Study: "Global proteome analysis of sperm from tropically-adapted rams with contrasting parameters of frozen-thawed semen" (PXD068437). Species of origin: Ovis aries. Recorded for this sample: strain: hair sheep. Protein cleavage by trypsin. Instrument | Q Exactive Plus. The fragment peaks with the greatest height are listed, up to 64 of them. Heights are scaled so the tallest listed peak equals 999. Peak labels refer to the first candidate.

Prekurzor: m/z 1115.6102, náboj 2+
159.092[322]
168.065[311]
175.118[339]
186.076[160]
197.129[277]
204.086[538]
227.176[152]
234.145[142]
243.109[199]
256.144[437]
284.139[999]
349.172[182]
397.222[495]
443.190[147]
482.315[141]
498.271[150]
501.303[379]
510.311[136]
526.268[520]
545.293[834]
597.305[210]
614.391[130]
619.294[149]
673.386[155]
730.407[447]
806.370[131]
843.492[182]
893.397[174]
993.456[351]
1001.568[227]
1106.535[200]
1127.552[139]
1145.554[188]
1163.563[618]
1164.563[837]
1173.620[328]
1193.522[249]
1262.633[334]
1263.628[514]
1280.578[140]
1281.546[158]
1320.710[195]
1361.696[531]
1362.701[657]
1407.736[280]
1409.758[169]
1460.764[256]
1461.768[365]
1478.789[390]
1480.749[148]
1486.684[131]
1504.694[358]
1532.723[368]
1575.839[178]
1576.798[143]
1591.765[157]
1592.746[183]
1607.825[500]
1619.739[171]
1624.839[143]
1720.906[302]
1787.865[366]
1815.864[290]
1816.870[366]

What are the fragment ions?
imm. W (159.092) | b2 (227.176) | y2 (234.145) | y3 (349.172) | internal LPW (397.222) | a4 (482.315) | b4 (510.311) | internal PWLE (526.268) | y5 (545.293) | internal PWLEA (597.305) | y6 (673.386) | y7 (730.407) | y8 (843.492) | y10 (1001.568) | y13 (1320.710) | y14 (1407.736) | y15-H2O (1460.764) | y15-NH3 (1461.768) | y15 (1478.789) | y16 (1607.825) | y17 (1720.906)

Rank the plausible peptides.
LLPWLEASFTAASLGKPVDSK
Confidence in the match: 99%

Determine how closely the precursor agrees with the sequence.
The calculated m/z is 1115.6095, so the error is +0.6 ppm.

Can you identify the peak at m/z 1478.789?
m/z 1478.789 corresponds to y15, i.e. the last 15 residues (ASFTAASLGKPVDSK), charge 1+.

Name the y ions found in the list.
y2, y3, y5, y6, y7, y8, y10, y13, y14, y15, y16 and y17.

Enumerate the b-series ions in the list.
b2 and b4.